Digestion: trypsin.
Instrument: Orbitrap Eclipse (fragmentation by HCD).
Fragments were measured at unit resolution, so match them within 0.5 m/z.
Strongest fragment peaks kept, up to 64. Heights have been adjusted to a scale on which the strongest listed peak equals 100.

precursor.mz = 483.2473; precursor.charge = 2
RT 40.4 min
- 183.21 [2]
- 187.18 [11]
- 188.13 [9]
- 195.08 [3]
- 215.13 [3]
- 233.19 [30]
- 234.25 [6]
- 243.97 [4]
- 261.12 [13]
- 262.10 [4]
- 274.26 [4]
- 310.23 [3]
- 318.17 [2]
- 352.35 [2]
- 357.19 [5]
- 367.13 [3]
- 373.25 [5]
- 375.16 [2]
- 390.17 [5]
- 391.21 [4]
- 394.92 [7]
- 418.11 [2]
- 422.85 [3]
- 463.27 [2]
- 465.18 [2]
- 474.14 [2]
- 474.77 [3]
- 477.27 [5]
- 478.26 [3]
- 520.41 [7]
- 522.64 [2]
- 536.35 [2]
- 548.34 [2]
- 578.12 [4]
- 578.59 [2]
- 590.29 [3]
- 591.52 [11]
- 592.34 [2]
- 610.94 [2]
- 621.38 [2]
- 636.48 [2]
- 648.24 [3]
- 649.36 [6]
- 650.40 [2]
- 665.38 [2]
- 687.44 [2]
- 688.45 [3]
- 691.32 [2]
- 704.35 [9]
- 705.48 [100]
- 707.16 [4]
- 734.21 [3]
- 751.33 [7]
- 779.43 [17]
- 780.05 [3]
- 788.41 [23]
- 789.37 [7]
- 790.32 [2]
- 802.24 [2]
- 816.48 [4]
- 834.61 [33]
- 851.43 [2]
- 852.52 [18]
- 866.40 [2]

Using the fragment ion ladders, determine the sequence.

Precursor neutral mass is 964.480 Da (m/z 483.2473, charge state 2+).

y ladder, read from the C-terminal end, beginning with water plus a proton (19.018):
y2 274.26: +255.24 = maybe R + V; order not shown
y3 373.25: +98.99 = V
y4 520.41: +147.16 = F
y5 591.52: +71.11 = A
y 705.48: +113.96 = possibly N, or G + G
y 834.61: +129.13 = E
From the final y ion to the full peptide (MH+): 130.88 = M

b ions: N-terminus first, starting mass one proton (1.007):
b2 261.12: +260.11 = maybe E + M, or F + L/I, or L/I + M(+15.99), or P + Y; order not shown
b3 318.17: +57.05 = G
b4 375.16: +56.99 = G

So far the sequence reads MEGGAFV<255.24>, with masses in place of the unread parts.

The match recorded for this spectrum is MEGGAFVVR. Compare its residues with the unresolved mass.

Gap 255.24 -> VR (255.170)
Calculated mass 964.480 Da; observed 964.480 Da.

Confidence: very high, 99%
Ion assignments:
y2: 274.26
y3: 373.25
y4: 520.41
y5: 591.52
y7: 705.48
y8: 834.61
b2: 261.12
b3: 318.17
b4: 375.16
y7-17: 688.45
y8-18: 816.48
b4-18: 357.19
a2: 233.19
y5+i: 592.34